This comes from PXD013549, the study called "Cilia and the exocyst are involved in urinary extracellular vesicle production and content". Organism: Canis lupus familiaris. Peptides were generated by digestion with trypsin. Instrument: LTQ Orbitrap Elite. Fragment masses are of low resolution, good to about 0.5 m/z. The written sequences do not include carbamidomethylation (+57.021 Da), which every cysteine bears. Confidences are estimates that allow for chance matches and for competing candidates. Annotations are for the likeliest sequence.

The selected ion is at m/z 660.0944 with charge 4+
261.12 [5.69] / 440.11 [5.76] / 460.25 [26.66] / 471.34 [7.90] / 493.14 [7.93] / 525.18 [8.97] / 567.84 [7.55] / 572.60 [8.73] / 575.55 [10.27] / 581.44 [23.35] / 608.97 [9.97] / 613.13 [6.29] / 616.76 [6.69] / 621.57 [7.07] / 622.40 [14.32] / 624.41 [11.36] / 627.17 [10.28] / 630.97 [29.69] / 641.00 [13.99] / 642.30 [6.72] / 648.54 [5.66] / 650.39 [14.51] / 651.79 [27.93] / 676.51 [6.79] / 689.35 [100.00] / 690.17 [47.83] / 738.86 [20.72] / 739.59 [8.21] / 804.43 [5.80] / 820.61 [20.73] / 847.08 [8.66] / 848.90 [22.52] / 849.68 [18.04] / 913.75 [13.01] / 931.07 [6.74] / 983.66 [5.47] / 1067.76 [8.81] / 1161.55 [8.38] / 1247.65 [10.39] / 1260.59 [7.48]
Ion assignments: y12^3 = 460.25 | y13^3 = 493.14 | b10^2 = 581.44 | b5 = 627.17 | b11^2 = 630.97 | y11^2 = 641.00 | y6 = 676.51 | y12^2 = 689.35 | y13^2 = 738.86 | y14^2 = 820.61 | y22^3 = 847.08 | y15^2 = 848.90 | y16^2 = 913.75 | b16^2 = 931.07 | b10 = 1161.55 | b11 = 1260.59
Candidate peptides:
  VRDQQGQEGYVPYNILTPHPGLR, probability 99%
PTMs: none
Elemental formula: C117H181N35O35
Monoisotopic mass: 2636.3459 Da
Precursor mass error: +1.0 ppm
Explained intensity: 55%
Bond coverage: 10 of 22
Order not fixed by the main ion series: R2-Q5, G6-Q7, Y13-L16, P18-R23